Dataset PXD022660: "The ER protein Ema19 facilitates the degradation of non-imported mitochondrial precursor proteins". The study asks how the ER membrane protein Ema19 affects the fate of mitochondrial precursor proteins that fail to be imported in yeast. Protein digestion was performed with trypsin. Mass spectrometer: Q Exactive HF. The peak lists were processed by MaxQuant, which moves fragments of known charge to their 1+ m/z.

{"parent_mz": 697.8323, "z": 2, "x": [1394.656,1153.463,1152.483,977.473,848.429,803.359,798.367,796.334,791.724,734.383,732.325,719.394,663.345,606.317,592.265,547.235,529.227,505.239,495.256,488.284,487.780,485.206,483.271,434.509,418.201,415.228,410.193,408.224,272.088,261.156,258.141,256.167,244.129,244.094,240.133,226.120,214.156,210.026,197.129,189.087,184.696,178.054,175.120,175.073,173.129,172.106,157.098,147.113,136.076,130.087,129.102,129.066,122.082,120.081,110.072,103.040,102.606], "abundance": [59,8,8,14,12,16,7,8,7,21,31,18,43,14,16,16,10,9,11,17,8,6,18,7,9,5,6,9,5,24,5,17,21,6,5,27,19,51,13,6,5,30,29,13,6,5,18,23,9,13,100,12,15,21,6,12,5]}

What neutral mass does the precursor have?
Taking the proton mass 1.00728 off the m/z and then multiplying by 2 gives 1393.650 Da.

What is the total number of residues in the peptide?
The peptide is 13 residues long.

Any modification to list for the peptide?
None to report.

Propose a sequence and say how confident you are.
SSDKENAPASFNK - 0.99

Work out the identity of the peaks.
y1 = 147.113 | y2 = 261.156 | y3 = 408.224 | y4 = 495.256 | y6 = 663.345 | y7 = 734.383 | y8 = 848.429 | y9 = 977.473 | b2 = 175.073 | b4 = 418.201 | b5 = 547.235 | b7 = 732.325 | y1-H2O = 129.102 | y1-NH3 = 130.087 | y2-NH3 = 244.129 | b3-H2O = 272.088 | b5-H2O = 529.227 | prec = 1394.656 | internal APA = 240.133 | imm(F) = 120.081

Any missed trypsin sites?
Yes, 1: after K4.